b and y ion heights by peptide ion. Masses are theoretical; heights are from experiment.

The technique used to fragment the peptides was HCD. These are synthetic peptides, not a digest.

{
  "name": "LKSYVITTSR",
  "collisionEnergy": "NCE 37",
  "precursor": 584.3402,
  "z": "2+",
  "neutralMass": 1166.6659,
  "peaks": [[175.119,842,"y1"],[242.186,1399,"b2"],[262.151,231,"y2"],[329.218,522,"b3"],[363.199,384,"y3"],[464.246,1098,"y4"],[527.798,485,"y9^2+"],[577.330,2378,"y5"],[676.399,2236,"y6"],[839.462,2727,"y7"],[926.494,10000,"y8"],[1054.589,252,"y9"]]
}

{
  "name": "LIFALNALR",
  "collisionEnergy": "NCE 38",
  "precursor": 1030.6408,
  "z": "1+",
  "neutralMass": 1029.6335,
  "peaks": [[175.119,8271,"y1"],[227.175,10000,"b2"],[288.203,1396,"y2"],[359.240,1499,"y3"],[374.244,9722,"b3"],[445.281,7539,"b4"],[473.283,1023,"y4"],[558.365,1101,"b5"],[586.367,799,"y5"],[657.404,1005,"y6"],[672.408,520,"b6"],[743.445,1361,"b7"],[804.473,679,"y7"],[917.557,287,"y8"]]
}

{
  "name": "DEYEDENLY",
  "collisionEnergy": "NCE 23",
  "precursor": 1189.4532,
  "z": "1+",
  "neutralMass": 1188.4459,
  "peaks": [[182.081,22,"y1"],[245.077,521,"b2"],[295.165,96,"y2"],[408.140,1245,"b3"],[409.208,245,"y3"],[537.183,1482,"b4"],[538.251,282,"y4"],[652.210,1360,"b5"],[653.278,355,"y5"],[781.252,2561,"b6"],[782.320,319,"y6"],[895.295,3018,"b7"],[945.384,593,"y7"],[1008.379,10000,"b8"]]
}

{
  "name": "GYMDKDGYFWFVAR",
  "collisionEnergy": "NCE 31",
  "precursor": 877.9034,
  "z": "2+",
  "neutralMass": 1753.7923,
  "peaks": [[175.119,1556,"y1"],[221.092,3403,"b2"],[246.156,1447,"y2"],[345.224,1230,"y3"],[352.133,593,"b3"],[467.159,926,"b4"],[492.293,1815,"y4"],[595.254,405,"b5"],[644.827,3342,"y10^2+"],[678.372,2678,"y5"],[702.341,2006,"y11^2+"],[710.281,2357,"b6"],[767.303,398,"b7"],[767.861,3223,"y12^2+"],[825.441,3857,"y6"],[849.393,594,"y13^2+"],[930.366,574,"b8"],[988.504,1677,"y7"],[1045.525,7041,"y8"],[1077.435,522,"b9"],[1160.552,10000,"y9"],[1263.514,342,"b10"],[1288.647,2107,"y10"],[1403.674,2556,"y11"],[1410.582,135,"b11"],[1509.651,244,"b12"],[1534.715,687,"y12"]]
}

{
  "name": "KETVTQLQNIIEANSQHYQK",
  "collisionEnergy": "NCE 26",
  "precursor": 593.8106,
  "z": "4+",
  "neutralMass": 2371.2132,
  "peaks": [[147.113,464,"y1"],[258.145,478,"b2"],[275.171,295,"y2"],[280.158,153,"b5^2+"],[344.187,533,"b6^2+"],[359.193,254,"b3"],[400.729,961,"b7^2+"],[406.535,121,"y10^3+"],[438.235,535,"y3"],[444.230,104,"y11^3+"],[452.717,131,"y7^2+"],[458.261,1515,"b4"],[464.759,455,"b8^2+"],[482.244,88,"y12^3+"],[488.236,1245,"y8^2+"],[521.780,1445,"b9^2+"],[524.930,370,"y13^3+"],[552.757,3096,"y9^2+"],[559.309,820,"b5"],[562.625,393,"y14^3+"],[575.294,683,"y4"],[578.322,1130,"b10^2+"],[609.299,10000,"y10^2+"],[665.841,2520,"y11^2+"],[687.367,5161,"b6"],[699.385,379,"b12^2+"],[703.352,292,"y5"],[722.863,7017,"y12^2+"],[786.892,2786,"y13^2+"],[790.384,565,"y6"],[800.451,2065,"b7"],[843.434,1434,"y14^2+"],[904.427,718,"y7"],[928.510,806,"b8"],[975.464,981,"y8"],[1042.553,1271,"b9"],[1104.507,865,"y9"],[1155.637,93,"b10"],[1217.591,598,"y10"]]
}

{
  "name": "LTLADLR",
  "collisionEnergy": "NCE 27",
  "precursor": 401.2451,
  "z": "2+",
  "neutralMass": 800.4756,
  "peaks": [[175.119,411,"y1"],[215.139,2864,"b2"],[288.203,6963,"y2"],[294.179,440,"y5^2+"],[328.223,38,"b3"],[344.703,146,"y6^2+"],[399.260,14,"b4"],[403.230,1181,"y3"],[474.267,3784,"y4"],[514.287,31,"b5"],[587.351,10000,"y5"],[688.399,4834,"y6"]]
}

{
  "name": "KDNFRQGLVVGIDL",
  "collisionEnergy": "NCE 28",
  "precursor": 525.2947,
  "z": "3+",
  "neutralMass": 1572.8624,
  "peaks": [[132.102,4094,"y1"],[247.129,5376,"y2"],[480.257,668,"b8^2+"],[516.303,584,"y5"],[529.791,2742,"b9^2+"],[579.325,3010,"b10^2+"],[607.836,6963,"b11^2+"],[664.378,4856,"b12^2+"],[721.891,10000,"b13^2+"],[959.506,214,"b8"],[1058.574,361,"b9"],[1214.664,267,"b11"]]
}

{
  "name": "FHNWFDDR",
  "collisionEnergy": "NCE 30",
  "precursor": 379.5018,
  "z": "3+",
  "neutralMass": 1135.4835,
  "peaks": [[175.119,5347,"y1"],[276.624,56,"y4^2+"],[285.135,7510,"b2"],[290.146,8989,"y2"],[293.132,73,"b4^2+"],[399.178,4709,"b3"],[405.173,10000,"y3"],[552.241,1838,"y4"],[585.257,825,"b4"]]
}

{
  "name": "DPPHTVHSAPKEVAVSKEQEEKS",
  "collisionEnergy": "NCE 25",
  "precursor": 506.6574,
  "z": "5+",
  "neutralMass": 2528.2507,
  "peaks": [[106.050,3442,"y1"],[213.087,2578,"b2"],[234.145,983,"y2"],[363.187,735,"y3"],[392.690,925,"b7^2+"],[411.882,783,"y11^3+"],[432.883,1069,"b12^3+"],[465.905,943,"b13^3+"],[482.733,4675,"y8^2+"],[529.946,1177,"y14^3+"],[532.267,5596,"y9^2+"],[567.786,10000,"y10^2+"],[582.635,2435,"y16^3+"],[617.320,3411,"y11^2+"],[628.322,1888,"y17^3+"],[637.330,2251,"b18^3+"],[695.027,2136,"y19^3+"]]
}

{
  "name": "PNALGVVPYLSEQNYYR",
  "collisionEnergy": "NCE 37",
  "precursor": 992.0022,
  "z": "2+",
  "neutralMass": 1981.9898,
  "peaks": [[175.119,1335,"y1"],[212.103,5864,"b2"],[283.140,8843,"b3"],[338.182,399,"y2"],[396.224,1136,"b4"],[453.246,1992,"b5"],[501.246,489,"y3"],[552.314,1473,"b6"],[615.289,350,"y4"],[743.347,1237,"y5"],[959.422,1230,"y7"],[1072.506,510,"y8"],[1235.569,690,"y9"],[1332.622,10000,"y10"],[1431.690,3010,"y11"],[1530.759,619,"y12"],[1587.780,1626,"y13"]]
}

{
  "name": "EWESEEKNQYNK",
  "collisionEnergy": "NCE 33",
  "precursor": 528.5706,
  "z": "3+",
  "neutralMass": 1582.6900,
  "peaks": [[147.113,1957,"y1"],[261.156,2861,"y2"],[276.642,51,"y4^2+"],[316.129,435,"b2"],[397.711,996,"y6^2+"],[424.219,1805,"y3"],[462.233,2001,"y7^2+"],[526.754,1056,"y8^2+"],[552.278,854,"y4"],[570.270,10000,"y9^2+"],[634.791,5220,"y10^2+"],[661.246,43,"b5"],[666.321,2234,"y5"],[727.831,314,"y11^2+"],[794.416,1170,"y6"],[923.458,971,"y7"],[1032.427,42,"b8"],[1052.501,275,"y8"],[1139.533,180,"y9"]]
}

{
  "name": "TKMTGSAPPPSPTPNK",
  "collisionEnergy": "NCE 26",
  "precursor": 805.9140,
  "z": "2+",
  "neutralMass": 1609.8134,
  "peaks": [[230.150,1770,"b2"],[358.208,717,"y3"],[361.190,1260,"b3"],[462.238,453,"b4"],[519.260,296,"b5"],[556.309,487,"y5"],[606.292,304,"b6"],[677.329,5103,"b7"],[837.446,974,"y8"],[934.499,10000,"y9"],[1005.536,1395,"y10"],[1055.519,348,"b11"],[1092.568,455,"y11"],[1149.590,1377,"y12"],[1250.638,2356,"y13"],[1253.620,908,"b13"],[1381.678,1560,"y14"]]
}